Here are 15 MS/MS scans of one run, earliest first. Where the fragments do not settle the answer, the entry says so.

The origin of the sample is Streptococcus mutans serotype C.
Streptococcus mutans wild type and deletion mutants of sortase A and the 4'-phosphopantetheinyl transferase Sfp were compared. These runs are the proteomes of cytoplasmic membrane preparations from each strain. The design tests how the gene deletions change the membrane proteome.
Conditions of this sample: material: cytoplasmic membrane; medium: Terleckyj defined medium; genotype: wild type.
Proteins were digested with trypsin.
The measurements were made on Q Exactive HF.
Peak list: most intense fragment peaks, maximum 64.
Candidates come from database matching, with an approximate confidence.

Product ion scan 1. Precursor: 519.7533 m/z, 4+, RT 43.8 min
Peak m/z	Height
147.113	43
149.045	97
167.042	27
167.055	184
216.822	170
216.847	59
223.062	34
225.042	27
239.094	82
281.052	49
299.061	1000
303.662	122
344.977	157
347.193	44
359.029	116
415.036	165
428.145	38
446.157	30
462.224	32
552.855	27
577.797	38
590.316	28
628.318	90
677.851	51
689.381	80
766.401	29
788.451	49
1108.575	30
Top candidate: DGDSAYLVTN(deam)NHVVKDAEK
Match probability: 0.50
Competing matches: DGDSAYLVTNN(deam)HVVKDAEK (0.45)
The fragments leave the site open.
Protein's organism: Streptococcus mutans
Labelled peaks (first sequence):
628.318 → y11++
689.381 → y6
677.851 → y12++
788.451 → y7
347.193 → y3
147.113 → y1
428.145 → b5-H2O
577.797 → y10++
462.224 → y4
446.157 → b5
590.316 → y5

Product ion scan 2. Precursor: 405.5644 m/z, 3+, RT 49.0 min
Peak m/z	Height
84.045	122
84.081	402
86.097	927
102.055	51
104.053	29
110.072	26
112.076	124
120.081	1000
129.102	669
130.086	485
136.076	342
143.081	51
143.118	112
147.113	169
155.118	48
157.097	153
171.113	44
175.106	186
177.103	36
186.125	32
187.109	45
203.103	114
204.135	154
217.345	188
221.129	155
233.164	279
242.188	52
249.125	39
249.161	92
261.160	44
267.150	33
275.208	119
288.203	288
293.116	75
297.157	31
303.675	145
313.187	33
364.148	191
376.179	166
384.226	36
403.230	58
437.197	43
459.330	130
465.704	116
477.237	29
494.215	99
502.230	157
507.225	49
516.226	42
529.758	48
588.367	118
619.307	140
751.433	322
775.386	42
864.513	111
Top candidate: TTFLYEALKK at M+1
Match probability: 0.99
Protein's organism: Streptococcus mutans
Labelled peaks:
120.081 → F immonium
86.097 → L/I immonium
129.102 → y1-H2O
130.086 → y1-NH3
84.081 → K-NH3 immonium
136.076 → Y immonium
751.433 → y6
233.164 → internal FL-CO
364.148 → internal YEA
175.106 → a2
147.113 → y1
221.129 → internal TF-CO
459.330 → y4
84.045 → E-H2O immonium
275.208 → y2
588.367 → y5
203.103 → b2
864.513 → y7
293.116 → internal YE
242.188 → internal LK
102.055 → E immonium
261.160 → internal FL
249.125 → internal TF
477.237 → internal LYEA

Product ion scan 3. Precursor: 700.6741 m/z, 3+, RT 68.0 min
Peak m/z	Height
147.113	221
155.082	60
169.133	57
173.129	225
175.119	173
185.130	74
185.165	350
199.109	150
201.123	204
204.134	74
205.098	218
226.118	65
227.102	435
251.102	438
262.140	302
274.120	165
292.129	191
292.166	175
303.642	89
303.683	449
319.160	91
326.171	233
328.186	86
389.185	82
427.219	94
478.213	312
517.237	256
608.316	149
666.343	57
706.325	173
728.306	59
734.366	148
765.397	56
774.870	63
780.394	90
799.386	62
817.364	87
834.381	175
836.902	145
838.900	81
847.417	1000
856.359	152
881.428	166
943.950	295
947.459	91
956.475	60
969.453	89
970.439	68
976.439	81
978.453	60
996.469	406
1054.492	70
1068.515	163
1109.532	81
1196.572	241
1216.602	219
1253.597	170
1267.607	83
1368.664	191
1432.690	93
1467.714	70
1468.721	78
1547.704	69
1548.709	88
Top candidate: DYKPEVTAQVIQLDSEDK, carrying a sodium ion in place of a proton (+21.982 Da) at an undetermined site
Match probability: 0.90
Protein's organism: Streptococcus mutans
Labelled peaks:
847.417 → y15++
251.102 → a2
478.213 → y4
262.140 → y2
1196.572 → y10
326.171 → internal PEV
147.113 → y1
1368.664 → y12
1068.515 → y9
856.359 → y7
734.366 → y13++
427.219 → internal PEVT
969.453 → y8
1267.607 → y11
389.185 → b3-H2O
838.900 → y15-NH3++
1468.721 → y13 iso1
1467.714 → y13
728.306 → y6

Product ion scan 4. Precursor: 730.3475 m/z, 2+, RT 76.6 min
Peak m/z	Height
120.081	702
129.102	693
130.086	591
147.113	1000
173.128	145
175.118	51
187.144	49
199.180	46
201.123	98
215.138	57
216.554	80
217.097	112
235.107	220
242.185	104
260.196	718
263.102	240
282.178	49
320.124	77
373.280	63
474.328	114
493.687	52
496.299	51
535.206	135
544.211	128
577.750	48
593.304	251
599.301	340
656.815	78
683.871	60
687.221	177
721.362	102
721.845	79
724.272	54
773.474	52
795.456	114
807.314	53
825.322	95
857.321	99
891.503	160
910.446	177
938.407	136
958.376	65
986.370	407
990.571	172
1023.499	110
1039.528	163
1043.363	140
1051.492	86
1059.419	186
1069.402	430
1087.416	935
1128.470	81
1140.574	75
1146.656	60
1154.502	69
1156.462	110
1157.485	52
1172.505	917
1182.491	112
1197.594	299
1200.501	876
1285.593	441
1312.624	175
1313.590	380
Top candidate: FDGTEDAVETIIK + a sodium ion in place of a proton (+21.982 Da) (site open)
Match probability: 0.90
Protein's organism: Streptococcus mutans
Labelled peaks:
147.113 → y1
1087.416 → b10
1172.505 → a11
1200.501 → b11
260.196 → y2
120.081 → F immonium
129.102 → y1-H2O
130.086 → y1-NH3
1285.593 → a12
1069.402 → b10-H2O
986.370 → b9
1313.590 → b12
599.301 → y11++
1197.594 → y11
263.102 → b2
235.107 → a2
1059.419 → a10
687.221 → b6
1312.624 → y12
1039.528 → y9
474.328 → y4
1182.491 → b11-H2O
242.185 → y2-H2O
857.321 → b8
656.815 → y12++
320.124 → b3
1140.574 → y10
958.376 → a9
373.280 → y3
215.138 → internal TI
773.474 → y7
187.144 → internal TI-CO

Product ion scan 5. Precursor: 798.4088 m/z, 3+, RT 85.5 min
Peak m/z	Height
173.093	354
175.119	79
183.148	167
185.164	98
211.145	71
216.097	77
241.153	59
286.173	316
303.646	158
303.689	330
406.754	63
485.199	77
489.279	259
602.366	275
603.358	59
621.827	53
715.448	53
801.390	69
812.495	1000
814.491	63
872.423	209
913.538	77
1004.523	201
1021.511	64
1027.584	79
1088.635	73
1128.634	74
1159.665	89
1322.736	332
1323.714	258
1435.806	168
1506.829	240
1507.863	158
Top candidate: DKQGQMLAFSSATNTPIISINR at M+1
Match probability: 0.85
Protein's organism: Streptococcus mutans
Labelled peaks:
812.495 → y7
602.366 → y5
489.279 → y4
872.423 → b8
175.119 → y1
1027.584 → y9
913.538 → y8
1128.634 → y10
801.390 → b7
406.754 → y7++
715.448 → y6

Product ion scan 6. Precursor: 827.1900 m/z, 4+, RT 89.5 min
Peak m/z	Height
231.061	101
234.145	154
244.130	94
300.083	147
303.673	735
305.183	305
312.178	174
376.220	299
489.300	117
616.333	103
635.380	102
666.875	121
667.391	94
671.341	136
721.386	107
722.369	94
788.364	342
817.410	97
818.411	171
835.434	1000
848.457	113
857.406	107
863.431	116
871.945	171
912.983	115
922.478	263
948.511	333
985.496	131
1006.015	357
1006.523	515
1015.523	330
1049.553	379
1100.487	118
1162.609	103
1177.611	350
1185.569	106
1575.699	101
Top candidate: LSTEGKPLKGAHIYMDTVSVGATINTMIAASK at M+1
Match probability: 0.90
Protein's organism: Streptococcus mutans
Labelled peaks:
835.434 → y8
1006.523 → b19-NH3++
1049.553 → y10
1006.015 → b19-H2O++
1177.611 → y12
948.511 → y9
305.183 → y3
376.220 → y4
818.411 → y8-NH3
234.145 → y2
666.875 → b13++
489.300 → y5
912.983 → b17-H2O++
721.386 → y7
616.333 → b6
817.410 → y8-H2O
244.130 → internal SVG

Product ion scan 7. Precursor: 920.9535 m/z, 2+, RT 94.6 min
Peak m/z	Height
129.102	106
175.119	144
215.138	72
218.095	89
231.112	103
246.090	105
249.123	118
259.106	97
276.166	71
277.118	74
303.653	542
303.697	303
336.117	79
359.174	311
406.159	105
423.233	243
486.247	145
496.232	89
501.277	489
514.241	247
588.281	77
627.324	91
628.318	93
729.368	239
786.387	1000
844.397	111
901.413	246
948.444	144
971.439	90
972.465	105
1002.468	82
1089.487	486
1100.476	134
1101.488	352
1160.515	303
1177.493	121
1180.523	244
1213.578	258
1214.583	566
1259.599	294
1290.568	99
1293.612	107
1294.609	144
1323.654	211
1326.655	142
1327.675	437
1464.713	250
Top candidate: AGFTHLLEQGFTDTFR at M+1
Match probability: 0.80
Labelled peaks:
786.387 → y6
1214.583 → y10 iso1
359.174 → b4-H2O
1213.578 → y10
514.241 → b5
423.233 → y3
486.247 → a5
175.119 → y1
1326.655 → y11
627.324 → b6
971.439 → y8
496.232 → b5-H2O

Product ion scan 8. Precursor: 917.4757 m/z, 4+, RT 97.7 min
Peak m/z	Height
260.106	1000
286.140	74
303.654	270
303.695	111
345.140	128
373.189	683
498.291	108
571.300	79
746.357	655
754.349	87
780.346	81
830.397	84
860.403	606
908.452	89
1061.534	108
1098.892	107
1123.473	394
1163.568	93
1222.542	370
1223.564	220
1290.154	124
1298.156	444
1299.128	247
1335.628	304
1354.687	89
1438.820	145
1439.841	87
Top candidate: MQIISQEIKPGQQLATVRDLAEEAGVNPNTMQR at M+1
Match probability: 0.90
Protein's organism: Streptococcus mutans
Labelled peaks:
260.106 → b2
373.189 → b3
746.357 → y6
860.403 → y7
1298.156 → y24++
345.140 → internal SQE
1290.154 → b23++
908.452 → y25+++
830.397 → b7

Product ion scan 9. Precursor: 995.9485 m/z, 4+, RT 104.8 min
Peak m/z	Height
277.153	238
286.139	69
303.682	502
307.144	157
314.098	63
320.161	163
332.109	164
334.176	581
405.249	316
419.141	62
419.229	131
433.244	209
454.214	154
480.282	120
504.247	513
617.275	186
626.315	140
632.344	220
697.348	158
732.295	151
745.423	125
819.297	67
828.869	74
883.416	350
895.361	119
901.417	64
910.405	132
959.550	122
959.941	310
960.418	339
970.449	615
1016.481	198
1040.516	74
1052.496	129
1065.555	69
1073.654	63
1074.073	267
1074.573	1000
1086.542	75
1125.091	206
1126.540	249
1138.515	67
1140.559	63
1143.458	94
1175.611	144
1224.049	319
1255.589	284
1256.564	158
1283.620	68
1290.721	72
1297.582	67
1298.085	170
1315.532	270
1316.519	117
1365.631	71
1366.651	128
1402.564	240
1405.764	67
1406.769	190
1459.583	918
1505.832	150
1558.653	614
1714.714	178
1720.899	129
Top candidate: YNREGYPIFDHYTYVIAGDGDFMEGVSGEASSYAAK at M+1
Match probability: 0.90
Labelled peaks:
970.449 → y10
883.416 → y9
1224.049 → b21++
959.941 → b15++
1255.589 → b10
1126.540 → y12
1016.481 → b16++
1298.085 → b22++ iso1
697.348 → y7
626.315 → y6
910.405 → b14++
1052.496 → y11-NH3
828.869 → b13++
286.139 → internal EGV
1297.582 → b22++
1140.559 → b9

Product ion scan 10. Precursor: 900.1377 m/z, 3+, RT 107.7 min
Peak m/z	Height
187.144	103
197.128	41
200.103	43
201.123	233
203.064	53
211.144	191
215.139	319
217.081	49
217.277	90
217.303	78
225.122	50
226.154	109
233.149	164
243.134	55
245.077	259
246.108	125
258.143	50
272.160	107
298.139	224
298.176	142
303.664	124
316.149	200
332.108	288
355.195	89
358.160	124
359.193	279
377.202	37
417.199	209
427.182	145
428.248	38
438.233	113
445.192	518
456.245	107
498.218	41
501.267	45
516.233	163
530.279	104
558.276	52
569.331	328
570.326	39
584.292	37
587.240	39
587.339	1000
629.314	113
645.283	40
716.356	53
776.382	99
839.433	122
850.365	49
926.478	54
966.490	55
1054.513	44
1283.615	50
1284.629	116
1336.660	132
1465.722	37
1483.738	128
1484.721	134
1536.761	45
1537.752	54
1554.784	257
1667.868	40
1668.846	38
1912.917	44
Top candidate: LSDEIAFLQEHLSQGKDTVPLSGTL
Match probability: 0.99
Protein's organism: Streptococcus mutans
Peptide ends: one end was not made by the enzyme
Labelled peaks:
587.339 → y6
445.192 → b4
569.331 → y6-H2O
215.139 → y2-H2O
332.108 → internal SDE
359.193 → y4-H2O
245.077 → internal DE
201.123 → b2
298.139 → b3-H2O
417.199 → a4
316.149 → b3
211.144 → internal PL
233.149 → y2
427.182 → b4-H2O
298.176 → internal TVP
1483.738 → b13
246.108 → internal SGT
358.160 → internal DEI
629.314 → b6
456.245 → internal PLSGT
272.160 → y3-H2O
530.279 → a5
776.382 → b7
355.195 → internal PLSG
243.134 → internal EI
203.064 → internal SD
558.276 → b5
225.122 → internal EI-H2O
258.143 → internal LSG
1283.615 → b11
217.081 → internal DT
197.128 → internal VP
377.202 → y4
1465.722 → b13-H2O

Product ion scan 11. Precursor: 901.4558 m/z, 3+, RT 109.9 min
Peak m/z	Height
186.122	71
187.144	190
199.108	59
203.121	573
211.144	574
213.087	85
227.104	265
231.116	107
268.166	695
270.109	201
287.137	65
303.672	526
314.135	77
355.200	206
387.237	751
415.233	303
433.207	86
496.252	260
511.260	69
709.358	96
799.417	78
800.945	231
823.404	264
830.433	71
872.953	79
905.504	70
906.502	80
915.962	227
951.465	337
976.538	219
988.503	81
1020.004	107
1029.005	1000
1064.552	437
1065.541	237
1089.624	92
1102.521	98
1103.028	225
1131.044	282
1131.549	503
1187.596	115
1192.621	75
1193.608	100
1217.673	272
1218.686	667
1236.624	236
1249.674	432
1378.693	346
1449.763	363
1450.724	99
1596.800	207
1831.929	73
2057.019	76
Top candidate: MVPLGFPESFFAEGKLQNNVSFSR at M+1
Match probability: 0.99
Labelled peaks:
1029.005 → y18++
268.166 → internal PLG
211.144 → internal PL
203.121 → a2
1131.549 → y20++ iso1
1064.552 → y9
1249.674 → y11
1449.763 → y13
1378.693 → y12
951.465 → y8
415.233 → internal PLGF
1131.044 → y20++
227.104 → internal PE
823.404 → y7
496.252 → y4
915.962 → y16++
1103.028 → y19++ iso1
1596.800 → y14
1187.596 → y21++
231.116 → b2
1020.004 → y18-H2O++
1102.521 → y19++
709.358 → y6
988.503 → b18-NH3++
314.135 → internal PES
2057.019 → y18
1192.621 → y10
186.122 → internal GK
199.108 → internal PE-CO

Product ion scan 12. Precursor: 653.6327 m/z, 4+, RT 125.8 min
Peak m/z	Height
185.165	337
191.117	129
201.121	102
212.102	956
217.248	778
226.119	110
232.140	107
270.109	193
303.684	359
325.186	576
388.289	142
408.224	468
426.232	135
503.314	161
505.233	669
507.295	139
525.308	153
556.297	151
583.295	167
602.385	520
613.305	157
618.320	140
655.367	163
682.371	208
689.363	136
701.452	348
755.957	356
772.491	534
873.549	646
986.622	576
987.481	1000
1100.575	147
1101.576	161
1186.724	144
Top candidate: FANIHVTFGIPNLTVLTAVVDKIK at M+1
Match probability: 0.90
Protein's organism: Streptococcus mutans
Labelled peaks:
987.481 → b9
873.549 → y8
325.186 → internal IPN
986.622 → y9
772.491 → y7
602.385 → y5
755.957 → y14++
701.452 → y6
682.371 → b6
583.295 → b5
1101.576 → b10 iso1
503.314 → y4
1100.575 → b10
1186.724 → y11
388.289 → y3
426.232 → internal PNLT
191.117 → a2

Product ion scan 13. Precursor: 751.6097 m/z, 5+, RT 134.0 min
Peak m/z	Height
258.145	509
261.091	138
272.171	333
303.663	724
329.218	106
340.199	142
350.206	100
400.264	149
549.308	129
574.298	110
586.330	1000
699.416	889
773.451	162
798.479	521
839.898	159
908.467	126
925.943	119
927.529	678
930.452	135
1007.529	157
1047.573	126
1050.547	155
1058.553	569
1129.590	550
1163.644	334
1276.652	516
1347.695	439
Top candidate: SIGVVFQDYKLLPNKTVFENIAFAMEVIGEKPR at M+1
Match probability: 0.85
Protein's organism: Streptococcus mutans
Labelled peaks:
586.330 → y5
699.416 → y6
927.529 → y8
1058.553 → y9
1129.590 → y10
798.479 → y7
1276.652 → y11
258.145 → b3
1347.695 → y12
272.171 → y2
400.264 → y3
340.199 → internal PNK
261.091 → internal ME
329.218 → internal KTV
350.206 → y6++

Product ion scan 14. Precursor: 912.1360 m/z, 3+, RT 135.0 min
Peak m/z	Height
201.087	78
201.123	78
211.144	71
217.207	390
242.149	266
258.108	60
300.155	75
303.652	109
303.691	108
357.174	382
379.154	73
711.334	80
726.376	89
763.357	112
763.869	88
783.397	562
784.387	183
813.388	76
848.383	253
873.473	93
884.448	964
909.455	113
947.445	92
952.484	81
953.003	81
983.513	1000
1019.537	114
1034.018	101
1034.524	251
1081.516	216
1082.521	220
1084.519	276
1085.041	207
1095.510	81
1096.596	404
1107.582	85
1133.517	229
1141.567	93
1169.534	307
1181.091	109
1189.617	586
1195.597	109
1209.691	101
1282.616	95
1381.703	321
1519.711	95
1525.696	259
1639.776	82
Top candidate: LGADPLTYSGLSGVGDLIVTGTSIYSR with a sodium ion in place of a proton (+21.982 Da); the site is not settled
Match probability: 0.40
Labelled peaks:
983.513 → y9
884.448 → y8
1189.617 → y23++
783.397 → y7
1096.596 → y10
357.174 → b4
242.149 → b3
1525.696 → b16
1181.091 → y23-NH3++
1209.691 → y11
1034.018 → y20++
726.376 → y6
952.484 → y19++
201.123 → internal LS
211.144 → internal PL

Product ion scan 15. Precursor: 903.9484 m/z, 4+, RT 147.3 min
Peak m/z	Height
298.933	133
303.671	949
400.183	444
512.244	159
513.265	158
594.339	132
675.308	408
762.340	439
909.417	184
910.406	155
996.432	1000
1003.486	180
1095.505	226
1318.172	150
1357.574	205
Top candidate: DGLNIVMTQEDLQLLKENTVDFVSFSYYSSR at M+1
Match probability: 0.85
Protein's organism: Streptococcus mutans
Labelled peaks:
996.432 → y8
400.183 → b4
762.340 → y6
675.308 → y5
1095.505 → y9
909.417 → y7
512.244 → y4
513.265 → b5